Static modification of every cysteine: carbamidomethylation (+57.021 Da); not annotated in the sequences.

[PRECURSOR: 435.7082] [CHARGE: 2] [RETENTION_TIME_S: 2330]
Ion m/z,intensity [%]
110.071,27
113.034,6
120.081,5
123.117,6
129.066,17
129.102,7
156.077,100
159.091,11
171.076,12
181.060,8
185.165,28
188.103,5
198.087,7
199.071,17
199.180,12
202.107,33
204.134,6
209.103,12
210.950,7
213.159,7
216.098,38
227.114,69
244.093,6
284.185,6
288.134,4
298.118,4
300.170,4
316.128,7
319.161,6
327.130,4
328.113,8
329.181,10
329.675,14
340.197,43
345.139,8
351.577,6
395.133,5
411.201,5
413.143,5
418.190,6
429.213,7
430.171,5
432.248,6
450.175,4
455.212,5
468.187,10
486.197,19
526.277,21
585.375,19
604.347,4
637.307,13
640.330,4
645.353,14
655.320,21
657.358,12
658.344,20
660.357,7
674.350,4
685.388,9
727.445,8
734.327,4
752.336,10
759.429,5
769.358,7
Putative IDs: {"TNEWLAH": 0.99}
Formula: C39H55N11O12
Calculated monoisotopic mass: 869.4032 Da
Explained intensity: 57%
Cleavages seen: 6 of 6
Source protein: Serine-rich single-pass membrane protein 1 (SSMEM1, Q8WWF3)
Residues: 206-212
Protein's organism: Homo sapiens
Measured neutral mass: 869.402 Da
Labelled peaks: y1 (156.077) | y2 (227.114) | y3 (340.197) | y4 (526.277) | y5 (655.320) | y6 (769.358) | b2 (216.098) | b3 (345.139) | y2-H2O (209.103) | y5-H2O (637.307) | y5-H2O++ (319.161) | y6-NH3 (752.336) | b2-H2O (198.087) | b2-NH3 (199.071) | b3-H2O (327.130) | b3-NH3 (328.113) | a2 (188.103) | int. NE (244.093) | int. EW-CO (288.134) | int. EW-H2O (298.118) | int. WL (300.170) | int. EW (316.128) | int. EWL-H2O (411.201) | int. EWL (429.213) | int. NEW (430.171) | imm(H) (110.071) | imm(W) (159.091)

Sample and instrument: The specimen is from Homo sapiens. Precursor fragmentation: HCD.